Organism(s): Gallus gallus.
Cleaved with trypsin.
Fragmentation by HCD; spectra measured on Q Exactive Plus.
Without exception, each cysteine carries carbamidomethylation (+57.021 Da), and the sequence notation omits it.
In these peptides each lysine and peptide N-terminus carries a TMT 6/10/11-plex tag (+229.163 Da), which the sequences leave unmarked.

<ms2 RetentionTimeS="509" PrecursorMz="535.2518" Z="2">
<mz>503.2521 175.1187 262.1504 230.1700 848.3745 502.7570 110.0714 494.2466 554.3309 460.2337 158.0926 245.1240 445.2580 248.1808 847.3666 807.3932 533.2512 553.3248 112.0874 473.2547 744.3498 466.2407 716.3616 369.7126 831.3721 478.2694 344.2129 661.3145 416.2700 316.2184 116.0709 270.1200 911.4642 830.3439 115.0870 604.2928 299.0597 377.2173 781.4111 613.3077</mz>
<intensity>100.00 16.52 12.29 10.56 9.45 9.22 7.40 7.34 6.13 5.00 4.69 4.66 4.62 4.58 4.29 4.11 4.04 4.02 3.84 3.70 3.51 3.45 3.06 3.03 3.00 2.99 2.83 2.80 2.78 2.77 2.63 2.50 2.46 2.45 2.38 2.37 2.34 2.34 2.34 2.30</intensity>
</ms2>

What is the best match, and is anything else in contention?
NEMGM[+15.9949]SR (confidence 95%)

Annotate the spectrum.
{"imm. R-NH3": 112.0874, "y1-NH3": 158.0926, "y1": 175.1187, "cleaved tag": 230.1700, "y2-NH3": 245.1240, "y2": 262.1504, "a1": 316.2184, "b1": 344.2129, "a2": 445.2580, "b2": 473.2547, "p-CH4SO++": 503.2521, "y5-CH4SO": 533.2512, "b3": 604.2928, "b4": 661.3145, "b5-CH4SO": 744.3498}

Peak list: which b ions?
b1, b2, b3 and b4.